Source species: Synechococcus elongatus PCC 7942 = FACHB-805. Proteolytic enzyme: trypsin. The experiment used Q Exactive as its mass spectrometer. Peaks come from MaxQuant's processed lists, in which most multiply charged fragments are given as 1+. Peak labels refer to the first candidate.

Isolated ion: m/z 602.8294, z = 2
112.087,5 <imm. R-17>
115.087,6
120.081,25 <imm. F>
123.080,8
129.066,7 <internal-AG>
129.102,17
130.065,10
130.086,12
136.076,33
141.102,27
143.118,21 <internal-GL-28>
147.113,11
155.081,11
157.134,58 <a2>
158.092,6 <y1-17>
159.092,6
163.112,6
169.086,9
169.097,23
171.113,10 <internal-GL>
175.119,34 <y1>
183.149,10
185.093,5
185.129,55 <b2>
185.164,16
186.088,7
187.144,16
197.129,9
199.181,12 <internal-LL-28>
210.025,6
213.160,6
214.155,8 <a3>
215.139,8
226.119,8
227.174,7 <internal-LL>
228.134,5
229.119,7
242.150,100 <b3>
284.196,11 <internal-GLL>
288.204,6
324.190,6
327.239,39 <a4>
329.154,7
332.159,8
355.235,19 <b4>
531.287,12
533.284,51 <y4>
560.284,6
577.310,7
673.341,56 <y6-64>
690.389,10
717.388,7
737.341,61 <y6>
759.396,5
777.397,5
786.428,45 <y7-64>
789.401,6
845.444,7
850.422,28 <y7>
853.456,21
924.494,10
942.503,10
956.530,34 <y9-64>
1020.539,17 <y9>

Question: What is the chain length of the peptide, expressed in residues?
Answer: It contains 11 residues.

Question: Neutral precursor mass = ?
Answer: It comes to 1203.644 Da, via (m/z − 1.00728) × 2.

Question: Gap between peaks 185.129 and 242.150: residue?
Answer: The gap amounts to 57.021; the matching residue is glycine (G) at residue mass 57.021.

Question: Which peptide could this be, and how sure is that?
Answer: LAGLLGM(+15.99)PFNR
Reliability: 99%
Alternatives: n/a

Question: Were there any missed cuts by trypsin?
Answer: Missed cleavages: none.

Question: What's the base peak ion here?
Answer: That's b3 at m/z 242.150, in other words the first 3 residues (LAG), charge 1+.

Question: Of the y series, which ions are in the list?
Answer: y1, y4, y6, y7 and y9.

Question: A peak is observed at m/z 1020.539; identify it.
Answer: m/z 1020.539, ion y9, the last 9 residues (GLLGMPFNR), charge 1+.